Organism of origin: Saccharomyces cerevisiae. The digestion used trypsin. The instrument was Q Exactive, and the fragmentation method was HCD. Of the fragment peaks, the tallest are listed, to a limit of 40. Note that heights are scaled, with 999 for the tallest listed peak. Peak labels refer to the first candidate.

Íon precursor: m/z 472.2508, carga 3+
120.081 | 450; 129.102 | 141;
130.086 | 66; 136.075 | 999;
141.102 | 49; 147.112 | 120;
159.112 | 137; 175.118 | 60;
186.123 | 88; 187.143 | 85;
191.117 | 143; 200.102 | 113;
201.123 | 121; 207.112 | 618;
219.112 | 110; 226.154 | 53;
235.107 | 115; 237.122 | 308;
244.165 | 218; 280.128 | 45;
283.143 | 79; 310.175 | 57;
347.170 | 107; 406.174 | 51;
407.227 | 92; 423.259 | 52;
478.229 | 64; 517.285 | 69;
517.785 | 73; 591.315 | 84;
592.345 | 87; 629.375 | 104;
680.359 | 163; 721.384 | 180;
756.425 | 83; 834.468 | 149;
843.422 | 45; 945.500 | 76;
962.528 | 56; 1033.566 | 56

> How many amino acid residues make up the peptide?
11 amino acid residues.

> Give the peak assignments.
* 147.112 = y1 +K
* 244.165 = y2 +P
* 407.227 = y3 +Y
* 592.345 = y4 +K[Carbamidomethyl]
* 721.384 = y5 +E
* 834.468 = y6 +I
* 962.528 = y7 +Q
* 1033.566 = y8 +A
* 517.285 = y8²⁺
* 235.107 = b2 +AY
* 129.102 = y1-H2O
* 130.086 = y1-NH3
* 226.154 = y2-H2O
* 945.500 = y7-NH3
* 207.112 = a2
* 191.117 = int(FA-CO)
* 200.102 = int(AQ)
* 219.112 = int(FA)
* 347.170 = int(FAQ)
* 478.229 = int(EK[Carbamidomethyl]Y)
* 591.315 = int(IEK[Carbamidomethyl]Y)
* 120.081 = imm. F
* 136.075 = imm. Y
* 517.785 = y8²⁺ 13C

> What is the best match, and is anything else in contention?
AYFAQIEK[Carbamidomethyl]YPK (90%)

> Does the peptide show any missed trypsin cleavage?
It has none.

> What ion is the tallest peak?
That peak, m/z 136.075, is imm. Y: the immonium ion of tyrosine.

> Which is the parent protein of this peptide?
Dolichyl-diphosphooligosaccharide--protein glycosyltransferase subunit OST2 (OST2, P46964), residues 33 to 43.

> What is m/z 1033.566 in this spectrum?
The signal at m/z 1033.566 is annotated y8: the last 8 residues (AQIEKYPK), charge 1+.